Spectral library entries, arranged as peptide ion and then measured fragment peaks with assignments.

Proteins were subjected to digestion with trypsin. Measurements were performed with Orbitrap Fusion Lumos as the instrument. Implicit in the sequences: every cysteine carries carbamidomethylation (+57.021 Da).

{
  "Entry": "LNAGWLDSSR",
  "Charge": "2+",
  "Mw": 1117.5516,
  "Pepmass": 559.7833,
  "data": [[129.10,2],[131.12,2],[136.08,4],[141.10,2],[157.13,3],[158.09,8,"y1-NH3+"],[159.09,14,"Imm-W"],[175.12,8,"y1+"],[183.11,16],[185.13,4],[186.09,9,"int(NA)"],[187.09,2],[200.14,7,"a2+"],[204.14,7],[211.11,15,"b2-NH3+"],[228.13,47,"b2+"],[235.14,2],[243.11,4,"int(NAG)"],[244.11,4,"int(GW)"],[254.15,3],[262.15,2,"y2+"],[263.14,3],[282.14,3,"b3-NH3+"],[299.17,8,"b3+"],[300.15,3],[303.21,20],[311.17,8],[315.15,7],[331.20,7],[339.17,8,"b4-NH3+"],[348.19,5],[349.18,31,"y3+"],[356.19,3,"b4+"],[374.24,3],[376.23,2],[384.17,4],[401.19,2],[404.20,2],[412.16,3],[429.19,3,"int(NAGW)"],[446.23,50],[464.21,33,"y4+"],[480.22,3],[497.25,9],[501.25,9],[514.28,3],[525.24,4,"b5-NH3+"],[542.26,3],[543.28,3],[577.29,67,"y5+"],[581.29,2],[620.26,3],[728.35,3],[763.37,40,"y6+"],[815.39,3],[820.39,79,"y7+"],[876.45,2],[891.43,100,"y8+"],[901.41,3],[988.45,5,"y9-NH3+"],[989.46,2],[1005.47,30,"y9+"],[1016.44,7],[1100.54,2]]
}
Posterior probability: 0.99

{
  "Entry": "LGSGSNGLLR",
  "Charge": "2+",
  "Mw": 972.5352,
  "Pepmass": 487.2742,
  "data": [[101.07,6],[102.05,4],[110.07,2],[117.10,3],[120.08,4],[129.10,2],[136.08,3],[143.12,4,"a2+"],[144.06,2],[145.06,2],[154.10,20],[155.08,17],[157.13,2],[158.09,4,"y1-NH3+"],[171.11,9,"b2+"],[172.11,14],[175.12,25,"y1+"],[182.09,30],[183.08,7],[186.09,2],[189.09,2],[200.10,11],[215.14,5],[243.08,2],[243.13,5],[245.08,2],[260.11,2],[268.16,10],[271.18,6,"y2-NH3+"],[288.20,39,"y2+"],[295.18,6],[296.16,5],[313.19,3],[356.11,2],[358.16,3],[374.12,2],[399.24,4],[416.26,3],[417.25,29],[424.22,3],[429.22,2],[458.31,5,"y4+"],[532.27,49],[539.24,11],[572.35,7,"y5+"],[586.37,11],[643.30,28],[659.38,7,"y6+"],[661.31,100],[668.28,9],[697.40,5],[704.39,4],[714.43,13],[716.40,12,"y7+"],[774.40,77],[784.37,2],[785.42,5,"y8-H2O+"],[803.43,20,"y8+"],[842.45,13,"y9-H2O+"],[845.43,19],[860.46,36,"y9+"],[867.45,5],[874.45,6],[955.48,100]]
}
Posterior probability: 0.99

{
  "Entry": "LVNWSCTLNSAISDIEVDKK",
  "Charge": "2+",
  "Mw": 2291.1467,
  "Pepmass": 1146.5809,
  "data": [[129.10,38,"y1-H2O+"],[130.07,11],[147.11,10,"y1+"],[159.09,20,"Imm-W"],[185.16,50,"a2+"],[213.16,48,"b2+"],[214.12,10,"int(VN)"],[226.12,16],[243.13,8,"int(IE)"],[244.13,18,"int(DK)"],[248.07,6,"int(SC)"],[256.11,8],[257.20,8,"y2-H2O+"],[258.11,6],[273.14,47,"int(NW-CO)"],[275.21,57,"y2+"],[284.10,11],[301.13,48,"int(NW)"],[316.15,9,"int(ISD)"],[327.20,100,"b3+"],[331.11,7,"int(SCT-H2O)"],[349.12,7,"int(SCT)"],[370.15,14],[386.20,7,"int(LNSA)"],[388.16,18,"int(NWS)"],[390.23,39,"y3+"],[444.19,8],[445.19,20,"int(SDIE)"],[483.23,7],[485.29,28,"a4+"],[489.30,40,"y4+"],[513.28,15,"b4+"],[544.26,14],[576.24,6],[583.30,12],[588.27,7],[600.33,26],[618.35,47,"y5+"],[699.29,9],[701.34,10],[716.31,14],[731.43,59,"y6+"],[744.32,7],[762.33,9],[830.39,9],[844.38,7],[846.45,25,"y7+"],[915.48,8,"y8-H2O+"],[933.49,89,"y8+"],[974.47,7,"b8+"],[1028.56,6,"y9-H2O+"],[1046.57,42,"y9+"],[1117.61,37,"y10+"],[1186.64,7,"y11-H2O+"],[1204.64,49,"y11+"],[1301.65,14,"y12-NH3+"],[1318.68,73,"y12+"],[1431.77,39,"y13+"],[1532.82,31,"y14+"],[1675.82,7,"y15-NH3+"],[1692.85,25,"y15+"],[1779.91,11],[1780.88,23],[2292.17,10]]
}
Posterior probability: 0.99

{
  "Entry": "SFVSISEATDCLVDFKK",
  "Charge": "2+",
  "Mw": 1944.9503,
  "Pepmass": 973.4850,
  "data": [[110.07,7],[120.08,16,"Imm-F"],[129.10,23,"y1-H2O+"],[147.11,6,"y1+"],[173.09,7],[173.13,40],[187.11,12],[197.13,12],[201.12,42],[207.11,78,"a2+"],[215.14,6],[235.11,74,"b2+"],[251.15,8],[268.17,18],[275.21,8,"y2+"],[276.17,8],[286.18,7],[314.21,14],[316.16,7,"b3-H2O+"],[334.18,26,"b3+"],[337.19,22],[355.20,33],[379.23,10],[397.25,30],[403.20,43,"b4-H2O+"],[415.26,9],[421.21,17,"b4+"],[422.27,25,"y3+"],[440.28,9],[442.15,23],[450.27,29],[468.28,56],[486.29,16],[488.22,8,"int(DCLV)"],[498.31,23],[517.27,6],[537.30,23,"y4+"],[545.25,9],[546.25,11],[636.37,15,"y5+"],[645.37,6],[646.37,7],[658.33,19],[674.32,7],[777.30,7],[905.49,31],[906.49,52],[909.48,17,"y7+"],[958.39,7],[986.39,18],[987.40,33],[1021.51,6],[1024.51,12,"y8+"],[1099.47,24],[1125.56,26,"y9+"],[1196.59,21,"y10+"],[1197.61,10],[1325.63,13,"y11+"],[1329.59,10],[1347.64,100],[1412.66,28,"y12+"],[1413.67,33,"y12+ isotope"],[1526.74,7],[1612.77,24,"y14+"]]
}
Posterior probability: 0.99

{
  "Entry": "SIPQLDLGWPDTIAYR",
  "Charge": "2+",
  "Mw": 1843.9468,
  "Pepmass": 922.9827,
  "data": [[101.07,4,"Imm-Q"],[110.43,2],[115.09,9],[115.27,2],[136.40,2],[148.15,4],[148.51,2],[173.13,13,"a2+"],[175.12,11,"y1+"],[178.19,3],[185.09,3,"int(PD-CO)"],[195.25,2],[197.08,3],[198.12,13,"int(PQ-CO)"],[201.12,4,"b2+"],[213.09,4,"int(PD)"],[214.15,3],[224.14,3],[226.12,71,"int(PQ)"],[242.15,3],[314.13,3,"int(PDT)"],[338.18,4,"y2+"],[339.20,17,"int(IPQ)"],[341.22,5],[357.18,3],[409.22,9,"y3+"],[437.20,5],[454.23,46,"int(PQLD)"],[455.36,3],[539.32,6,"b5+"],[567.31,7,"int(PQLDL)"],[604.22,3],[623.35,46,"y5+"],[782.42,7],[805.41,6],[814.41,4,"y14-NH3++"],[835.43,100,"y7+"],[835.61,4],[1021.52,23,"y8+"],[1022.51,9],[1078.53,85,"y9+"],[1191.61,42,"y10+"],[1306.64,31,"y11+"],[1307.63,14],[1323.63,3],[1419.72,44,"y12+"],[1530.75,4,"y13-NH3+"],[1547.78,5,"y13+"]]
}
Posterior probability: 0.99